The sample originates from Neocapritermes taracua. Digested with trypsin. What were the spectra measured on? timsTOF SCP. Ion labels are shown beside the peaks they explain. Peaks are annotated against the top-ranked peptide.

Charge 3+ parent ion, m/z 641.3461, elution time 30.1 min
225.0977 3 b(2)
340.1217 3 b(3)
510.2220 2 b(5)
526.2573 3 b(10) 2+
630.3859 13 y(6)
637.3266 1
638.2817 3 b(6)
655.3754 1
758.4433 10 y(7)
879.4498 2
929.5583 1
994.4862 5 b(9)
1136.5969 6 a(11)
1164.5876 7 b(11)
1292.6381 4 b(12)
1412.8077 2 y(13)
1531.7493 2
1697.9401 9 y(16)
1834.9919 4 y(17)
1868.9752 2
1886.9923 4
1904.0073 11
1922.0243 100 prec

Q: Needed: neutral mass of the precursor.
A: Neutral mass = 3 × (m/z − 1.00728) = 1921.016 Da.

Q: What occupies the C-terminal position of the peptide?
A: Arginine [R].

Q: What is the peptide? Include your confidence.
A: SHDGLQKLDGIQGSIVVR
Confidence: confident

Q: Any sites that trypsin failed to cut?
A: The sequence shows 1: after K7.

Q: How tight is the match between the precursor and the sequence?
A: Theoretical m/z 641.3533; mass error -11.3 ppm.

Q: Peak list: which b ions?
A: b2, b3, b5, b6, b9, b10, b11 and b12.